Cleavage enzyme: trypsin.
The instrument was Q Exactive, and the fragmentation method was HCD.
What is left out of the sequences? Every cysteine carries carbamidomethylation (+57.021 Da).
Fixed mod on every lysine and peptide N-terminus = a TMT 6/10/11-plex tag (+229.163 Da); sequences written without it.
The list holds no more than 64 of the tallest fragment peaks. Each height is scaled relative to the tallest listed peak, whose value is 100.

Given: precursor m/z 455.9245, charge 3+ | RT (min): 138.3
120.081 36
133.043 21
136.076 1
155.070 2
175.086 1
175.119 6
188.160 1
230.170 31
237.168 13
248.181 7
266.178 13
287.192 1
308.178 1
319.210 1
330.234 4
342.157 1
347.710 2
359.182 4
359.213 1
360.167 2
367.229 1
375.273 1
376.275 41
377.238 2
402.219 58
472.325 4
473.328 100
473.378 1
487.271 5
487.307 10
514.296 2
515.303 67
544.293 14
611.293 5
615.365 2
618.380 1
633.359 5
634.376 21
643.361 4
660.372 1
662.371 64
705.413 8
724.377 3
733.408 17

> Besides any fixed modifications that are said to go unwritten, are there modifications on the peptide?
The answer is no.

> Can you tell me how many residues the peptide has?
Its length is 8 residues.

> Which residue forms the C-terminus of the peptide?
It is lysine (K).

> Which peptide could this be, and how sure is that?
GDLFACPK
Match confidence: 99%

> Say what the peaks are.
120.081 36 imm. F
133.043 21 imm. C(cam)
136.076 1 ?
155.070 2 ?
175.086 1 ?
175.119 6 ?
188.160 1 ?
230.170 31 intact tag
237.168 13 y2^2
248.181 7 ?
266.178 13 ?
287.192 1 b1
308.178 1 ?
319.210 1 ?
330.234 4 ?
342.157 1 ?
347.710 2 ?
359.182 4 ?
359.213 1 ?
360.167 2 ?
367.229 1 ?
375.273 1 ?
376.275 41 y1
377.238 2 ?
402.219 58 b2
472.325 4 ?
473.328 100 y2
473.378 1 ?
487.271 5 ?
487.307 10 a3
514.296 2 ?
515.303 67 b3
544.293 14 ?
611.293 5 ?
615.365 2 ?
618.380 1 ?
633.359 5 y3
634.376 21 a4
643.361 4 ?
660.372 1 ?
662.371 64 b4
705.413 8 a5
724.377 3 ?
733.408 17 b5